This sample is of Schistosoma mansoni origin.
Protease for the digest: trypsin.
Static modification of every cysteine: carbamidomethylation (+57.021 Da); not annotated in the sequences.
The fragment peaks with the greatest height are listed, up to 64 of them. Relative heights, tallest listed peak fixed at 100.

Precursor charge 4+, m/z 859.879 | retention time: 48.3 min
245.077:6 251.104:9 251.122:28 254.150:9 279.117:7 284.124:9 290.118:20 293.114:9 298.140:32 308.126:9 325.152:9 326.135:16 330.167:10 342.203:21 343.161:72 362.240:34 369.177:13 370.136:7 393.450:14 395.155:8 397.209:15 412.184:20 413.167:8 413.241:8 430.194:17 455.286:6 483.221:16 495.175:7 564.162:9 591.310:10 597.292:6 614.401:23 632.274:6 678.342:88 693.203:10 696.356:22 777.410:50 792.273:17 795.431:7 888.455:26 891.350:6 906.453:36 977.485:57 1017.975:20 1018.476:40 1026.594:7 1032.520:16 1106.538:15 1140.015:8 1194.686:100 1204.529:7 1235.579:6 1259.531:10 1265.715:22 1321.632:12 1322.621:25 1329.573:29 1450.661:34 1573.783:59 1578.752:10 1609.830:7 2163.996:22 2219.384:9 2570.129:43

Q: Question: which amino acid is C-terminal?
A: Lysine, i.e. K.

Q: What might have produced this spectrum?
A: {"NDLSAMFSYEDEPETEKESQEAEVSNDSKK": 0.99}

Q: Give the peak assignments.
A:
y6	678.34
b3	343.16
y9	977.49
y7	777.41
y18 2+ iso1	1018.48
y8	906.45
y3	362.24
y13	1450.66
y23 2+	1329.57
internal MF-CO	251.12
y8-H2O	888.46
y19	2164.00
y18 2+	1017.98
b4-H2O	412.18
internal SAM	290.12
b4	430.19
b3-NH3	326.14
b5-H2O	483.22
y10	1106.54
y12	1321.63
y14	1578.75
y5	591.31
b3-H2O	325.15
internal SY	251.10
internal YE	293.11
y20 2+	1140.02
b4-NH3	413.17
internal SYED	495.18
y21 2+	1204.53
internal MF	279.12
b6	632.27
internal ED	245.08